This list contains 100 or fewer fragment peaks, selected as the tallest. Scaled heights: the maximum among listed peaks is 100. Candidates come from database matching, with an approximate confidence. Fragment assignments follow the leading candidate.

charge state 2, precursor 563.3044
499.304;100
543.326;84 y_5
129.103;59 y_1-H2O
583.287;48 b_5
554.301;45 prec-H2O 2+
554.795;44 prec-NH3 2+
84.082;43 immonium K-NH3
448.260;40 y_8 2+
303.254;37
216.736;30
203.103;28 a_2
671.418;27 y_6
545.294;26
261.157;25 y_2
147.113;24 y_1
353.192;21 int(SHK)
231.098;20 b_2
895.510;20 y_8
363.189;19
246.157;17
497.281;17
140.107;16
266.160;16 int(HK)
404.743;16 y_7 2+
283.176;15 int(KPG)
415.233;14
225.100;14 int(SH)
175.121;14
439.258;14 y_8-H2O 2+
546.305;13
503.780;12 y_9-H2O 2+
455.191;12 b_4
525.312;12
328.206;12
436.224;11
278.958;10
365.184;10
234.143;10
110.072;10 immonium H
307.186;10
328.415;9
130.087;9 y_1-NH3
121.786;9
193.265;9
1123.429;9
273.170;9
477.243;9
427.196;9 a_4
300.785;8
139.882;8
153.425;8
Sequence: TESHKPGKNK
Certainty: 99%
Modified residues: none
Elemental formula: C47H80N16O16
Calculated monoisotopic mass: 1124.5938 Da
Precursor error: +0.4 ppm
Cleavages seen: 6 of 9
Protein match: Histone H2A type 2-B (H2AC21, Q8IUE6)
Protein positions: 121-130
Order not fixed by the main ion series: T1-E2, P6-K8

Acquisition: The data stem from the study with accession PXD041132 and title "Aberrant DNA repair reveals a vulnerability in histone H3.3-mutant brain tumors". The sample comes from Homo sapiens. Experimental condition: strain: U2OS; material: cells (histone gel bands from total extract). The protease used was trypsin. These are HCD spectra acquired on Q Exactive HF.